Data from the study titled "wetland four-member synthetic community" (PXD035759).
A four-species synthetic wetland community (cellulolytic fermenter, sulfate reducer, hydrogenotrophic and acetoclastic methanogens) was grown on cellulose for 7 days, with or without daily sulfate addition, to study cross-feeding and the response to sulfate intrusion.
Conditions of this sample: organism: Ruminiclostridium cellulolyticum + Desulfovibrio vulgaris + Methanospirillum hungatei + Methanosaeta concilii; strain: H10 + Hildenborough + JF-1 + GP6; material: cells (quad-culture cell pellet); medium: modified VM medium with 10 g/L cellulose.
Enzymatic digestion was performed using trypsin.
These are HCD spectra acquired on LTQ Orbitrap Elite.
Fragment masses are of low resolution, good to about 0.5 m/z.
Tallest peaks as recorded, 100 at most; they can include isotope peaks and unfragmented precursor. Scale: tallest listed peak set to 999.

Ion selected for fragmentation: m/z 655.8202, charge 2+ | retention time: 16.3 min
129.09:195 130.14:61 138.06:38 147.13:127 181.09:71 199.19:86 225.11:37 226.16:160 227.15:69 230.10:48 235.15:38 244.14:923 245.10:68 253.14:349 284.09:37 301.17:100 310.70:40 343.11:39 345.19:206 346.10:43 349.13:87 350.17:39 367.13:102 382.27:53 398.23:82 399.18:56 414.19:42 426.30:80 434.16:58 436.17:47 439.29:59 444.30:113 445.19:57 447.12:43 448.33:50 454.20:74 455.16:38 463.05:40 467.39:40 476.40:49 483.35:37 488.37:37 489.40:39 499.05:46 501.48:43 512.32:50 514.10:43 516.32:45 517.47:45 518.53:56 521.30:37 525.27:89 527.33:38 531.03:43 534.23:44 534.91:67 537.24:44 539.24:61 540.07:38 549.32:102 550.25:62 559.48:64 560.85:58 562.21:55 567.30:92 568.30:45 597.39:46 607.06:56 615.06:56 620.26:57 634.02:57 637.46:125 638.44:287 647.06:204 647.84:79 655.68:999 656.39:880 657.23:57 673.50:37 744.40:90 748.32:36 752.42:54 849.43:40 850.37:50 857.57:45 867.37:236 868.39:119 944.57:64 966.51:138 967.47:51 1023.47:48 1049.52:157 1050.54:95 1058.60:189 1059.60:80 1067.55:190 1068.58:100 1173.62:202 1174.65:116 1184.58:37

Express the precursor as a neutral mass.
The m/z less the proton mass (1.00728), all multiplied by 2, is 1309.626 Da.

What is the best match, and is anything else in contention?
HDNSLANDVTPK, 99%

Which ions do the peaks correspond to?
| m/z | ion |
|---|---|
| 129.09 | y1-H2O |
| 147.13 | y1 |
| 225.11 | a2 |
| 226.16 | y2-H2O |
| 235.15 | b2-H2O |
| 244.14 | y2 |
| 253.14 | b2 |
| 345.19 | y3 |
| 349.13 | b3-H2O |
| 367.13 | b3 |
| 436.17 | b4-H2O |
| 444.30 | y4 |
| 454.20 | b4 |
| 539.24 | a5 |
| 549.32 | b5-H2O |
| 559.48 | y5 |
| 567.30 | b5 |
| 568.30 | b5 iso1 |
| 620.26 | b6-H2O |
| 638.44 | b6 |
| 647.06 | precursor-H2O^2+ |
| 744.40 | y7 |
| 752.42 | b7 |
| 849.43 | b8-H2O |
| 850.37 | b8-NH3 |
| 857.57 | y8 |
| 867.37 | b8 |
| 868.39 | b8 iso1 |
| 944.57 | y9 |
| 966.51 | b9 |
| 967.47 | b9 iso1 |
| 1049.52 | b10-H2O |
| 1050.54 | b10-H2O iso1 |
| 1058.60 | y10 |
| 1059.60 | y10 iso1 |
| 1067.55 | b10 |
| 1068.58 | b10 iso1 |
| 1173.62 | y11 |
| 1174.65 | y11 iso1 |

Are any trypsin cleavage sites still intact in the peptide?
Missed cleavages: none.